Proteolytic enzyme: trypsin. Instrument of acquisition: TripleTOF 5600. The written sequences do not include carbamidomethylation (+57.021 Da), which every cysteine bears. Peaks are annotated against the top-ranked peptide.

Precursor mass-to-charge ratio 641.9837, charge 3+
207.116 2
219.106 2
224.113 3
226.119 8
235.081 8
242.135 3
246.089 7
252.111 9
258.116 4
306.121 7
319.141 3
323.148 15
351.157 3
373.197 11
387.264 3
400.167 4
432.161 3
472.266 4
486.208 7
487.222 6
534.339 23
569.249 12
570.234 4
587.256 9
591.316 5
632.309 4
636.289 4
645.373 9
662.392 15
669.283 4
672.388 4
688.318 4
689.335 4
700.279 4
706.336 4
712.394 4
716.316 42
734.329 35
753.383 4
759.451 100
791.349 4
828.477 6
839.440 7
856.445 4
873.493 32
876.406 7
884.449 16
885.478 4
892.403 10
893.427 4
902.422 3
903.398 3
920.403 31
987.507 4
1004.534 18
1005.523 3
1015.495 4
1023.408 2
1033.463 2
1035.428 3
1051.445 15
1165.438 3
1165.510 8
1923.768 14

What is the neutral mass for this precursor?
It is 1922.929 Da, since (m/z − 1.00728) × 3 gives that value.

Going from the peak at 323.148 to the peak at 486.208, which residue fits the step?
Difference 163.060, in line with tyrosine (Y) (residue mass 163.063).

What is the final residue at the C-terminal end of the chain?
Arginine (R)

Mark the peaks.
534.339 y4, 662.392 y5, 759.451 y6, 873.493 y7, 1004.534 y8, 252.111 b2, 323.148 b3, 486.208 b4, 587.256 b5, 734.329 b6, 920.403 b7, 1051.445 b8, 645.373 y5-NH3, 987.507 y8-NH3, 235.081 b2-NH3, 306.121 b3-NH3, 569.249 b5-H2O, 570.234 b5-NH3, 716.316 b6-H2O, 224.113 a2, 226.119 internal PQ, 246.089 internal MN

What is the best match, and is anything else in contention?
NHAYTFWMNPQFVIR
Match probability: 99%

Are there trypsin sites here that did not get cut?
No, none.

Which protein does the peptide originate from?
Calpain 2, (m/II) large subunit b (A0A8C7PEY2), residues 374 to 388; the same sequence is also encoded elsewhere (other genes: 10).

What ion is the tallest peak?
What appears at m/z 759.451 is y6, namely the last 6 residues (PQFVIR), charge 1+.